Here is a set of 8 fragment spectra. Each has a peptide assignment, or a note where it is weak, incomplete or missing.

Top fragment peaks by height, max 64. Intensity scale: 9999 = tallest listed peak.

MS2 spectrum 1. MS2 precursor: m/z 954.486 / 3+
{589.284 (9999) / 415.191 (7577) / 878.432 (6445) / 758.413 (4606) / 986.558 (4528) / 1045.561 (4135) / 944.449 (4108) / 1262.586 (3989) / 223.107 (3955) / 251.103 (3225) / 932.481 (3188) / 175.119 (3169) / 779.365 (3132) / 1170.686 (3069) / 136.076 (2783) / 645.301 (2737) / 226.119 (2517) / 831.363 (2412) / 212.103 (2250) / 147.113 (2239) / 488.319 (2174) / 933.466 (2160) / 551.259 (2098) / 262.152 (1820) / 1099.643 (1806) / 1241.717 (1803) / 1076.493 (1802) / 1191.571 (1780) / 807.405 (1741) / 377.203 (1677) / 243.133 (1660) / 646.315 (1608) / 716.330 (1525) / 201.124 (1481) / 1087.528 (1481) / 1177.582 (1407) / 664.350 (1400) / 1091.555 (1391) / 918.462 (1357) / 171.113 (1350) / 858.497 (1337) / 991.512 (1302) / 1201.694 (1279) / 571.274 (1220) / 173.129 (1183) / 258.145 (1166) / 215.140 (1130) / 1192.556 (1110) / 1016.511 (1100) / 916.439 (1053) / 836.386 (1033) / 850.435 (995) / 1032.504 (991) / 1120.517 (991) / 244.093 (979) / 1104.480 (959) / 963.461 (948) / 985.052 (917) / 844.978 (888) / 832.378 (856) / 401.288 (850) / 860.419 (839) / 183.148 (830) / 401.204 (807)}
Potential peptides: {"SLEALSSQDGVC[Carbamidomethyl]DSAVAALQEQLSLIR via the M+1 peak": "strong, 90%"}
Order not fixed by the main ion series: S1-L2, E3-A4, L5-V11, C12-V16, E21-L23
Assignments:
{589.284 (9999) unknown / 415.191 (7577) unknown / 878.432 (6445) unknown / 758.413 (4606) unknown / 986.558 (4528) y8 / 1045.561 (4135) unknown / 944.449 (4108) unknown / 1262.586 (3989) unknown / 223.107 (3955) unknown / 251.103 (3225) unknown / 932.481 (3188) unknown / 175.119 (3169) y1 / 779.365 (3132) unknown / 1170.686 (3069) y10 / 136.076 (2783) unknown / 645.301 (2737) unknown / 226.119 (2517) unknown / 831.363 (2412) unknown / 212.103 (2250) unknown / 147.113 (2239) unknown / 488.319 (2174) y4 / 933.466 (2160) unknown / 551.259 (2098) unknown / 262.152 (1820) unknown / 1099.643 (1806) y9 / 1241.717 (1803) y11 / 1076.493 (1802) unknown / 1191.571 (1780) unknown / 807.405 (1741) unknown / 377.203 (1677) unknown / 243.133 (1660) unknown / 646.315 (1608) unknown / 716.330 (1525) unknown / 201.124 (1481) b2 / 1087.528 (1481) b11 / 1177.582 (1407) unknown / 664.350 (1400) unknown / 1091.555 (1391) unknown / 918.462 (1357) unknown / 171.113 (1350) unknown / 858.497 (1337) y7 / 991.512 (1302) unknown / 1201.694 (1279) unknown / 571.274 (1220) unknown / 173.129 (1183) a2 / 258.145 (1166) unknown / 215.140 (1130) unknown / 1192.556 (1110) unknown / 1016.511 (1100) unknown / 916.439 (1053) unknown / 836.386 (1033) unknown / 850.435 (995) unknown / 1032.504 (991) unknown / 1120.517 (991) unknown / 244.093 (979) unknown / 1104.480 (959) unknown / 963.461 (948) unknown / 985.052 (917) unknown / 844.978 (888) unknown / 832.378 (856) unknown / 401.288 (850) y3 / 860.419 (839) unknown / 183.148 (830) unknown / 401.204 (807) b4}

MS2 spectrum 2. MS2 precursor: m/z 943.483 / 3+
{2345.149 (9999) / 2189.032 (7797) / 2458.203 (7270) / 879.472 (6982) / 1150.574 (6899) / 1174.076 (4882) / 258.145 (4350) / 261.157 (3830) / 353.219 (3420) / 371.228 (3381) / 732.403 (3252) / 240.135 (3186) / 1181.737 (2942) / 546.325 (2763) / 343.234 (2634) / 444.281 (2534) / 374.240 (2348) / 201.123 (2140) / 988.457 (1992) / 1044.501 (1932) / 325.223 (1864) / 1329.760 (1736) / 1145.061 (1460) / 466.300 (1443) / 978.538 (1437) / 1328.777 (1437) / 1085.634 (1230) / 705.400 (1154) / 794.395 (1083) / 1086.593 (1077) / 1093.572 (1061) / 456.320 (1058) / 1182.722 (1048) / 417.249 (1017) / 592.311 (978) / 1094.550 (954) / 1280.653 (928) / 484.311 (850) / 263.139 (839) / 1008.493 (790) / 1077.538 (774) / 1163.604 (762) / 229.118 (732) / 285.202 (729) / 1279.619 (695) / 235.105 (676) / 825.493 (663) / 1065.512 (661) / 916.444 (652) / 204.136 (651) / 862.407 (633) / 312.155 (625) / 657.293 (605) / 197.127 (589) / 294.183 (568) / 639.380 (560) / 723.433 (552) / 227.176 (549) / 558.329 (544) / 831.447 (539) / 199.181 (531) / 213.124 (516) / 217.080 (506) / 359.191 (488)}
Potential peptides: {"LGSILGVTLSEISEGAEGDVFWTALGGK and a sodium ion in place of a proton (+21.982 Da), position not fixed by the fragments": "strong, 90%"}
Assignments:
{2345.149 (9999) y23 / 2189.032 (7797) y21 / 2458.203 (7270) y24 / 879.472 (6982) y8 / 1150.574 (6899) y11 / 1174.076 (4882) unknown / 258.145 (4350) b3 / 261.157 (3830) y3 / 353.219 (3420) b4-H2O / 371.228 (3381) b4 / 732.403 (3252) y7 / 240.135 (3186) b3-H2O / 1181.737 (2942) unknown / 546.325 (2763) y6 / 343.234 (2634) a4 / 444.281 (2534) unknown / 374.240 (2348) y4 / 201.123 (2140) internal SI / 988.457 (1992) unknown / 1044.501 (1932) y20++ / 325.223 (1864) unknown / 1329.760 (1736) unknown / 1145.061 (1460) unknown / 466.300 (1443) b5-H2O / 978.538 (1437) y9 / 1328.777 (1437) unknown / 1085.634 (1230) unknown / 705.400 (1154) unknown / 794.395 (1083) unknown / 1086.593 (1077) unknown / 1093.572 (1061) y10 / 456.320 (1058) a5 / 1182.722 (1048) unknown / 417.249 (1017) unknown / 592.311 (978) unknown / 1094.550 (954) unknown / 1280.653 (928) unknown / 484.311 (850) b5 / 263.139 (839) unknown / 1008.493 (790) unknown / 1077.538 (774) unknown / 1163.604 (762) unknown / 229.118 (732) unknown / 285.202 (729) unknown / 1279.619 (695) y12 / 235.105 (676) unknown / 825.493 (663) unknown / 1065.512 (661) unknown / 916.444 (652) unknown / 204.136 (651) y2 / 862.407 (633) unknown / 312.155 (625) unknown / 657.293 (605) unknown / 197.127 (589) unknown / 294.183 (568) unknown / 639.380 (560) unknown / 723.433 (552) b8-H2O / 227.176 (549) internal IL / 558.329 (544) unknown / 831.447 (539) unknown / 199.181 (531) internal IL-CO / 213.124 (516) unknown / 217.080 (506) internal SE / 359.191 (488) unknown}

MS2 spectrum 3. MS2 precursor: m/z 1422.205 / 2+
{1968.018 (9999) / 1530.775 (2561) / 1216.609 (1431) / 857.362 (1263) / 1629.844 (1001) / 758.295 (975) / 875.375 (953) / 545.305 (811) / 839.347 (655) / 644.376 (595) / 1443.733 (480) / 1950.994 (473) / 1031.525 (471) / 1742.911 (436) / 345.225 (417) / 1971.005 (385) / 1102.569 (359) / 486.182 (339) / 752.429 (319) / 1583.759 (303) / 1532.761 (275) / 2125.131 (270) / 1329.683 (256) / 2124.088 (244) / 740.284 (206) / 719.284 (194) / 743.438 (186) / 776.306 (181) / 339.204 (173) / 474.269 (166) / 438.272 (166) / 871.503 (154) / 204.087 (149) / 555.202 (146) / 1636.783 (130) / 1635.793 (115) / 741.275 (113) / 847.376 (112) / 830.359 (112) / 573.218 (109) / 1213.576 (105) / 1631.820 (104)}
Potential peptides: {"EGTDTSQGVPQLVSNINAC[Carbamidomethyl]QVVAEAVR via the M+1 peak": "very strong, 99%"}
Order not fixed by the main ion series: E1-Q7, P10-Q11, A25-R27
Assignments:
{1968.018 (9999) y18 / 1530.775 (2561) y14 / 1216.609 (1431) y11 / 857.362 (1263) b9-H2O / 1629.844 (1001) y15 / 758.295 (975) b8-H2O / 875.375 (953) b9 / 545.305 (811) y5 / 839.347 (655) unknown / 644.376 (595) y6 / 1443.733 (480) y13 / 1950.994 (473) y18-NH3 / 1031.525 (471) y9 / 1742.911 (436) y16 / 345.225 (417) y3 / 1971.005 (385) unknown / 1102.569 (359) y10 / 486.182 (339) b5-H2O / 752.429 (319) unknown / 1583.759 (303) unknown / 1532.761 (275) unknown / 2125.131 (270) unknown / 1329.683 (256) y12 / 2124.088 (244) y20 / 740.284 (206) unknown / 719.284 (194) b7 / 743.438 (186) y7 / 776.306 (181) b8 / 339.204 (173) internal PQL / 474.269 (166) y4 / 438.272 (166) internal VPQL / 871.503 (154) y8 / 204.087 (149) unknown / 555.202 (146) unknown / 1636.783 (130) unknown / 1635.793 (115) unknown / 741.275 (113) unknown / 847.376 (112) a9 / 830.359 (112) unknown / 573.218 (109) b6-H2O / 1213.576 (105) b12 / 1631.820 (104) unknown}

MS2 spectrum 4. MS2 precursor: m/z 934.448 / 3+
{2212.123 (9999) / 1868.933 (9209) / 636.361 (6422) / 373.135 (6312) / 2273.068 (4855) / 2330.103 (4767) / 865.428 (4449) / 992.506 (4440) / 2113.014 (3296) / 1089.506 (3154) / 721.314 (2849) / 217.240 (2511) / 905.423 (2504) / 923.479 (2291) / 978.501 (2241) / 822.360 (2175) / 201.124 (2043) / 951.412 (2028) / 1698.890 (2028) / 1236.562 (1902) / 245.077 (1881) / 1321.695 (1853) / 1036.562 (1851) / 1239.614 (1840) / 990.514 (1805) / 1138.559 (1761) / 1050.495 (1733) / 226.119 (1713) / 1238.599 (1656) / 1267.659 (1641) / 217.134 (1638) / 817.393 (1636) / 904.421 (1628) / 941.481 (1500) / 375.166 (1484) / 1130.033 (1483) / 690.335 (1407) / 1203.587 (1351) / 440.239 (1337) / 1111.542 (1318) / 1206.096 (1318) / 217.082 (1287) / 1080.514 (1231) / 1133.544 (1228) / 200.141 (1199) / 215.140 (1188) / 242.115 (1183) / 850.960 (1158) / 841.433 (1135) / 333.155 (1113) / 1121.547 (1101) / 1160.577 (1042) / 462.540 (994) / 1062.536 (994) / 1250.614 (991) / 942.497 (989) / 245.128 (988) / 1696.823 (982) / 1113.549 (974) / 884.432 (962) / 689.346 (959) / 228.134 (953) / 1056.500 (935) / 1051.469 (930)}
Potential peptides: {"DEQVAC[Carbamidomethyl]AM[Oxidation]LATQLDNFLGGDPVQHR": "strong, 90%"}
Order not fixed by the main ion series: D1-E2, C6-L9, T11-D14, N15-F16, G18-D20, P21-V22, Q23-R25
Assignments:
{2212.123 (9999) unknown / 1868.933 (9209) unknown / 636.361 (6422) y5 / 373.135 (6312) b3 / 2273.068 (4855) unknown / 2330.103 (4767) y21 / 865.428 (4449) y8 / 992.506 (4440) unknown / 2113.014 (3296) unknown / 1089.506 (3154) unknown / 721.314 (2849) unknown / 217.240 (2511) unknown / 905.423 (2504) unknown / 923.479 (2291) unknown / 978.501 (2241) y9 / 822.360 (2175) unknown / 201.124 (2043) unknown / 951.412 (2028) unknown / 1698.890 (2028) unknown / 1236.562 (1902) unknown / 245.077 (1881) b2 / 1321.695 (1853) unknown / 1036.562 (1851) unknown / 1239.614 (1840) y11 / 990.514 (1805) unknown / 1138.559 (1761) unknown / 1050.495 (1733) unknown / 226.119 (1713) unknown / 1238.599 (1656) unknown / 1267.659 (1641) unknown / 217.134 (1638) unknown / 817.393 (1636) unknown / 904.421 (1628) unknown / 941.481 (1500) unknown / 375.166 (1484) unknown / 1130.033 (1483) y20++ / 690.335 (1407) unknown / 1203.587 (1351) unknown / 440.239 (1337) y3 / 1111.542 (1318) unknown / 1206.096 (1318) y22-H2O++ / 217.082 (1287) a2 / 1080.514 (1231) unknown / 1133.544 (1228) unknown / 200.141 (1199) unknown / 215.140 (1188) unknown / 242.115 (1183) unknown / 850.960 (1158) unknown / 841.433 (1135) unknown / 333.155 (1113) unknown / 1121.547 (1101) unknown / 1160.577 (1042) unknown / 462.540 (994) unknown / 1062.536 (994) unknown / 1250.614 (991) unknown / 942.497 (989) unknown / 245.128 (988) unknown / 1696.823 (982) y15 / 1113.549 (974) unknown / 884.432 (962) y16++ / 689.346 (959) unknown / 228.134 (953) internal LGG / 1056.500 (935) unknown / 1051.469 (930) unknown}

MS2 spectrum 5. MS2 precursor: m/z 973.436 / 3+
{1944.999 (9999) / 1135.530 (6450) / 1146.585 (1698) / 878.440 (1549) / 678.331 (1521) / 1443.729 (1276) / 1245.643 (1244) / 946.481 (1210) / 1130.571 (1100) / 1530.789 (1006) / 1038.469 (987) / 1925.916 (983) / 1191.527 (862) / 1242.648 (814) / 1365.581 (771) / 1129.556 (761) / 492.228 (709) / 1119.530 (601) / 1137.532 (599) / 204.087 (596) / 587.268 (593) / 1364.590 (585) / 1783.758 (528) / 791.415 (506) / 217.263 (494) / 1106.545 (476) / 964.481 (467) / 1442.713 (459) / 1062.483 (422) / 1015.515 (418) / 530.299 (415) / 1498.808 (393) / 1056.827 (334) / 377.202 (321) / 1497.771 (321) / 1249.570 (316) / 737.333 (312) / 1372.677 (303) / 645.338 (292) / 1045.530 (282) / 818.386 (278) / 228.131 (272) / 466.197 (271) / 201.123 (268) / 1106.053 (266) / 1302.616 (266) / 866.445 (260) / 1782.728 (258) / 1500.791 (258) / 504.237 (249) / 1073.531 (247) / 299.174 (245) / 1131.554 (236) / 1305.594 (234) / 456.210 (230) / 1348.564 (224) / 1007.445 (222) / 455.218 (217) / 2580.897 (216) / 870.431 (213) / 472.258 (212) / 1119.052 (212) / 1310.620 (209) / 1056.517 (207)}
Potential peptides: {"KTPYSC[Carbamidomethyl]PDLENTFDNPC[Carbamidomethyl]SLSVDTEK via the M+1 peak": "very strong, 98%"}
Order not fixed by the main ion series: K1-C6, P7-L9, T12-F13, S20-V21, T23-K25
Assignments:
{1944.999 (9999) unknown / 1135.530 (6450) y10 / 1146.585 (1698) unknown / 878.440 (1549) y8 / 678.331 (1521) y6 / 1443.729 (1276) unknown / 1245.643 (1244) unknown / 946.481 (1210) unknown / 1130.571 (1100) unknown / 1530.789 (1006) unknown / 1038.469 (987) y9 / 1925.916 (983) unknown / 1191.527 (862) b10 / 1242.648 (814) unknown / 1365.581 (771) unknown / 1129.556 (761) unknown / 492.228 (709) y4 / 1119.530 (601) unknown / 1137.532 (599) unknown / 204.087 (596) unknown / 587.268 (593) b10-H2O++ / 1364.590 (585) y12 / 1783.758 (528) unknown / 791.415 (506) y7 / 217.263 (494) unknown / 1106.545 (476) unknown / 964.481 (467) unknown / 1442.713 (459) unknown / 1062.483 (422) b9 / 1015.515 (418) unknown / 530.299 (415) unknown / 1498.808 (393) unknown / 1056.827 (334) unknown / 377.202 (321) y3 / 1497.771 (321) unknown / 1249.570 (316) y11 / 737.333 (312) b6 / 1372.677 (303) unknown / 645.338 (292) unknown / 1045.530 (282) unknown / 818.386 (278) unknown / 228.131 (272) unknown / 466.197 (271) b8-H2O++ / 201.123 (268) unknown / 1106.053 (266) unknown / 1302.616 (266) unknown / 866.445 (260) unknown / 1782.728 (258) unknown / 1500.791 (258) unknown / 504.237 (249) unknown / 1073.531 (247) unknown / 299.174 (245) unknown / 1131.554 (236) unknown / 1305.594 (234) b11 / 456.210 (230) unknown / 1348.564 (224) unknown / 1007.445 (222) unknown / 455.218 (217) unknown / 2580.897 (216) unknown / 870.431 (213) unknown / 472.258 (212) b4-H2O / 1119.052 (212) unknown / 1310.620 (209) unknown / 1056.517 (207) unknown}

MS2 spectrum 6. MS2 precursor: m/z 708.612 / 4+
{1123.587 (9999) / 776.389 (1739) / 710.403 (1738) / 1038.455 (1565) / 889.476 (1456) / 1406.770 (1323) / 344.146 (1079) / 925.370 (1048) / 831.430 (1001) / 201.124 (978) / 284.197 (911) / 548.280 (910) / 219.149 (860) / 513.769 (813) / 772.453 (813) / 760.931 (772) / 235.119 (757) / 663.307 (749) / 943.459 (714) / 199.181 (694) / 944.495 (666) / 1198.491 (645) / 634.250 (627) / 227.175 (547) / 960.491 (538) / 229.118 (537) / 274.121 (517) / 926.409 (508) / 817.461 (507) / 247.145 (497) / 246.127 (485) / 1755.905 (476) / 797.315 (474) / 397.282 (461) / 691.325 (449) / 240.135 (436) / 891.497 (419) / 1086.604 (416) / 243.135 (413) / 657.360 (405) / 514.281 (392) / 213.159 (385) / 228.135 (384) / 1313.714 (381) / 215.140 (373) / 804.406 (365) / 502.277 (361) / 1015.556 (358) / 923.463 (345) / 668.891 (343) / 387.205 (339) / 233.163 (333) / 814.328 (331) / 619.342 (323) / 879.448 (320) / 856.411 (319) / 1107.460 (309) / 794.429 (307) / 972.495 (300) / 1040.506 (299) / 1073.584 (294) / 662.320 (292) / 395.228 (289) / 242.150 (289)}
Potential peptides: {"KTC[Carbamidomethyl]EDYQLC[Carbamidomethyl]IIAVLPHILDTGASGR via the M+1 peak": "very strong, 99%"}
Order not fixed by the main ion series: K1-D5, A12-L14, T20-R25
Assignments:
{1123.587 (9999) y11 / 776.389 (1739) y8 / 710.403 (1738) unknown / 1038.455 (1565) b8 / 889.476 (1456) y9 / 1406.770 (1323) y14 / 344.146 (1079) unknown / 925.370 (1048) b7 / 831.430 (1001) unknown / 201.124 (978) internal LD-CO / 284.197 (911) internal IAV / 548.280 (910) y6 / 219.149 (860) unknown / 513.769 (813) y10++ / 772.453 (813) unknown / 760.931 (772) unknown / 235.119 (757) internal PH / 663.307 (749) y7 / 943.459 (714) unknown / 199.181 (694) internal II-CO / 944.495 (666) unknown / 1198.491 (645) b9 / 634.250 (627) b5 / 227.175 (547) internal II / 960.491 (538) unknown / 229.118 (537) internal LD / 274.121 (517) internal LC[Carbamidomethyl] / 926.409 (508) unknown / 817.461 (507) unknown / 247.145 (497) unknown / 246.127 (485) internal LC[Carbamidomethyl]-CO / 1755.905 (476) unknown / 797.315 (474) b6 / 397.282 (461) internal IIAV / 691.325 (449) unknown / 240.135 (436) unknown / 891.497 (419) unknown / 1086.604 (416) unknown / 243.135 (413) unknown / 657.360 (405) unknown / 514.281 (392) unknown / 213.159 (385) internal VL / 228.135 (384) unknown / 1313.714 (381) unknown / 215.140 (373) unknown / 804.406 (365) unknown / 502.277 (361) unknown / 1015.556 (358) unknown / 923.463 (345) unknown / 668.891 (343) unknown / 387.205 (339) internal LC[Carbamidomethyl]I / 233.163 (333) unknown / 814.328 (331) unknown / 619.342 (323) unknown / 879.448 (320) unknown / 856.411 (319) unknown / 1107.460 (309) unknown / 794.429 (307) unknown / 972.495 (300) unknown / 1040.506 (299) unknown / 1073.584 (294) unknown / 662.320 (292) unknown / 395.228 (289) unknown / 242.150 (289) internal QL}

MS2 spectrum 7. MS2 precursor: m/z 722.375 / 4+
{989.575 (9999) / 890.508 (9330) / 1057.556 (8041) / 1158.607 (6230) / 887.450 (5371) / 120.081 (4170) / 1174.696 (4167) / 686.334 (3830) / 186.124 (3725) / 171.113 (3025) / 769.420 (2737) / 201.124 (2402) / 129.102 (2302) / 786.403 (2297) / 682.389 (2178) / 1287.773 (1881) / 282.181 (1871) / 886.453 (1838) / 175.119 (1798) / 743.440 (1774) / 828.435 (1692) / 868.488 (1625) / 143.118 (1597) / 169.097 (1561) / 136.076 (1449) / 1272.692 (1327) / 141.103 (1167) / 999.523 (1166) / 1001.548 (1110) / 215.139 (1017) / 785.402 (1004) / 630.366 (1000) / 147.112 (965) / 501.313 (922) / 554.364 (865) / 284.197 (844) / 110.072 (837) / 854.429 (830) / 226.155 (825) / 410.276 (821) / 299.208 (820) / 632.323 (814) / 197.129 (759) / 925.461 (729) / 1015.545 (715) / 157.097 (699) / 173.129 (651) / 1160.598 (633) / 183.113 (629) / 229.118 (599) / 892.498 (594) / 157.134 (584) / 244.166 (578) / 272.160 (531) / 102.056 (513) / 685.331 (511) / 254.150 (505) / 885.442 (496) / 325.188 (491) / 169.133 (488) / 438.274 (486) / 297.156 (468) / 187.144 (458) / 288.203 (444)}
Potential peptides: {"EVPKPISTDDALESLSSTFVSPAQAAPK via the M+1 peak": "strong, 90%"}
Order not fixed by the main ion series: E1-V2, P3-S17, P22-A26
Assignments:
{989.575 (9999) unknown / 890.508 (9330) unknown / 1057.556 (8041) unknown / 1158.607 (6230) unknown / 887.450 (5371) unknown / 120.081 (4170) immonium F / 1174.696 (4167) unknown / 686.334 (3830) unknown / 186.124 (3725) unknown / 171.113 (3025) unknown / 769.420 (2737) y8 / 201.124 (2402) a2 / 129.102 (2302) y1-H2O / 786.403 (2297) unknown / 682.389 (2178) y7 / 1287.773 (1881) unknown / 282.181 (1871) unknown / 886.453 (1838) y26+++ / 175.119 (1798) unknown / 743.440 (1774) unknown / 828.435 (1692) unknown / 868.488 (1625) y9 / 143.118 (1597) unknown / 169.097 (1561) unknown / 136.076 (1449) unknown / 1272.692 (1327) unknown / 141.103 (1167) unknown / 999.523 (1166) unknown / 1001.548 (1110) unknown / 215.139 (1017) unknown / 785.402 (1004) unknown / 630.366 (1000) unknown / 147.112 (965) y1 / 501.313 (922) unknown / 554.364 (865) unknown / 284.197 (844) unknown / 110.072 (837) unknown / 854.429 (830) unknown / 226.155 (825) y2-H2O / 410.276 (821) unknown / 299.208 (820) unknown / 632.323 (814) unknown / 197.129 (759) unknown / 925.461 (729) unknown / 1015.545 (715) y10 / 157.097 (699) unknown / 173.129 (651) unknown / 1160.598 (633) unknown / 183.113 (629) unknown / 229.118 (599) b2 / 892.498 (594) unknown / 157.134 (584) unknown / 244.166 (578) y2 / 272.160 (531) unknown / 102.056 (513) a1 / 685.331 (511) unknown / 254.150 (505) unknown / 885.442 (496) b17++ / 325.188 (491) unknown / 169.133 (488) unknown / 438.274 (486) unknown / 297.156 (468) unknown / 187.144 (458) unknown / 288.203 (444) unknown}

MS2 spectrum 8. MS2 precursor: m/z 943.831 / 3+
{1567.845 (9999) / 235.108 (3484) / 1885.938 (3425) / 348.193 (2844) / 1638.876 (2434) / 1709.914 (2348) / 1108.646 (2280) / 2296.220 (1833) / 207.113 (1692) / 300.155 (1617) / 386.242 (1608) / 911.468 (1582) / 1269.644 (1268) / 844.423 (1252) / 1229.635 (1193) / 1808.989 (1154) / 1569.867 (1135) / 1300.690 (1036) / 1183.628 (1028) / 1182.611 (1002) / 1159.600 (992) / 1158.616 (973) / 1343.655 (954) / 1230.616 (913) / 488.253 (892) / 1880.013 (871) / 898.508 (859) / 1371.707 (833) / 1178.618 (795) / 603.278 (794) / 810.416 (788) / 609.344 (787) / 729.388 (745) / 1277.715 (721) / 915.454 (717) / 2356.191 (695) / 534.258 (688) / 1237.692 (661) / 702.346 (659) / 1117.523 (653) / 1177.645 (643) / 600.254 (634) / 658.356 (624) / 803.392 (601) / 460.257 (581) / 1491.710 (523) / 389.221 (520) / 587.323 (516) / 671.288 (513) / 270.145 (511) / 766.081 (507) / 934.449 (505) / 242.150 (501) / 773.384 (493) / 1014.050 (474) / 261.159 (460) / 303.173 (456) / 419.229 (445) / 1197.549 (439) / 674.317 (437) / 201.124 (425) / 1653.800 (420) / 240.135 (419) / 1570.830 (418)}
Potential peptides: {"AYLADPTAFAVAAPVAAATEQK[Carbamidomethyl]SAAPAAK": "weak, 55%", "AYLADPTAFAVAAPVAAATE[Carbamidomethyl]QKSAAPAAK": "very weak, 10%"}
These differ only in where the modification sits.
Assignments for the first candidate:
{1567.845 (9999) y16 / 235.108 (3484) b2 / 1885.938 (3425) unknown / 348.193 (2844) b3 / 1638.876 (2434) y17 / 1709.914 (2348) y18 / 1108.646 (2280) unknown / 2296.220 (1833) y24 / 207.113 (1692) a2 / 300.155 (1617) internal LAD / 386.242 (1608) y4 / 911.468 (1582) unknown / 1269.644 (1268) unknown / 844.423 (1252) unknown / 1229.635 (1193) y12 / 1808.989 (1154) y19 / 1569.867 (1135) unknown / 1300.690 (1036) y13 / 1183.628 (1028) unknown / 1182.611 (1002) unknown / 1159.600 (992) unknown / 1158.616 (973) y11 / 1343.655 (954) unknown / 1230.616 (913) unknown / 488.253 (892) internal PTAFA / 1880.013 (871) y20 / 898.508 (859) unknown / 1371.707 (833) y14 / 1178.618 (795) unknown / 603.278 (794) unknown / 810.416 (788) unknown / 609.344 (787) unknown / 729.388 (745) unknown / 1277.715 (721) unknown / 915.454 (717) unknown / 2356.191 (695) b24-NH3 / 534.258 (688) b5 / 1237.692 (661) unknown / 702.346 (659) unknown / 1117.523 (653) unknown / 1177.645 (643) unknown / 600.254 (634) unknown / 658.356 (624) unknown / 803.392 (601) b8 / 460.257 (581) unknown / 1491.710 (523) unknown / 389.221 (520) internal AFAV / 587.323 (516) internal PTAFAV / 671.288 (513) unknown / 270.145 (511) internal PTA / 766.081 (507) unknown / 934.449 (505) unknown / 242.150 (501) internal AVA / 773.384 (493) unknown / 1014.050 (474) y21++ / 261.159 (460) unknown / 303.173 (456) unknown / 419.229 (445) b4 / 1197.549 (439) unknown / 674.317 (437) unknown / 201.124 (425) y2-NH3 / 1653.800 (420) unknown / 240.135 (419) internal AAP / 1570.830 (418) unknown}

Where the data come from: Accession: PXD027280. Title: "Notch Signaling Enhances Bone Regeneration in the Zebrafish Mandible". Species: Danio rerio. The peptides come from proteins digested with trypsin. MS used: Q Exactive HF. Where isotope peaks gave a fragment's charge, it was converted to its singly charged m/z.